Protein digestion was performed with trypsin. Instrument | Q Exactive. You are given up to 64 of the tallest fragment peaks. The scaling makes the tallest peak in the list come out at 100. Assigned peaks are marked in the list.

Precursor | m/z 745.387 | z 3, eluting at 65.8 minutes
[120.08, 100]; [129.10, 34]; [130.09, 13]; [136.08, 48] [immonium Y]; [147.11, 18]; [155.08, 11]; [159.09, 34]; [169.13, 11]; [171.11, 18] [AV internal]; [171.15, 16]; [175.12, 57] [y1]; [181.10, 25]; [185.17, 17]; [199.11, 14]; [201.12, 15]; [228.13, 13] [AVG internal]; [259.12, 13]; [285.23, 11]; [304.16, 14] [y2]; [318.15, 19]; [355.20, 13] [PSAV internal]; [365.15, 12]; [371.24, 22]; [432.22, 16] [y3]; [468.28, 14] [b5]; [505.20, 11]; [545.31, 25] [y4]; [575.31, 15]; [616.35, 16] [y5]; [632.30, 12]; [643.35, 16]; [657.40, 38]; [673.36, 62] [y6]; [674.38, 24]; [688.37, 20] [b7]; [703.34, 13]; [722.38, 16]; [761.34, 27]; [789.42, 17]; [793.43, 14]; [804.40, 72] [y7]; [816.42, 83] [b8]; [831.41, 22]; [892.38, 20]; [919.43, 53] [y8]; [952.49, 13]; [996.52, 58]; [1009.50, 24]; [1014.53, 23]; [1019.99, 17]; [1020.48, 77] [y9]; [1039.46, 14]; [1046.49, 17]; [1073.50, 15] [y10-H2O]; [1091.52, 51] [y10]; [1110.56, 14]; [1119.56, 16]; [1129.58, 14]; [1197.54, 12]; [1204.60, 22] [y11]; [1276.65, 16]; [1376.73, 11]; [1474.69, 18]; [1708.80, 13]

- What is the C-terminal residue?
  R = arginine.

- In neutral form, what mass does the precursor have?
  Mass (neutral) 2233.139 Da, computed as (m/z − 1.00728) × 3.

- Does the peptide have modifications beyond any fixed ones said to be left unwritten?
  Yes, modified as follows: oxidation on P9.

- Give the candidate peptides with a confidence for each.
  1) IPSAVGYQP(ox)TLATDMGALQER | 90%

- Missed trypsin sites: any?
  None were missed.

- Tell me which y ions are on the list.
  y1, y2, y3, y4, y5, y6, y7, y8, y9, y10 and y11.

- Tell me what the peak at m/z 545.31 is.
  m/z 545.31 is labelled y4, which refers to the last 4 residues (LQER), charge 1+.

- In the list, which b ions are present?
  b5, b7 and b8.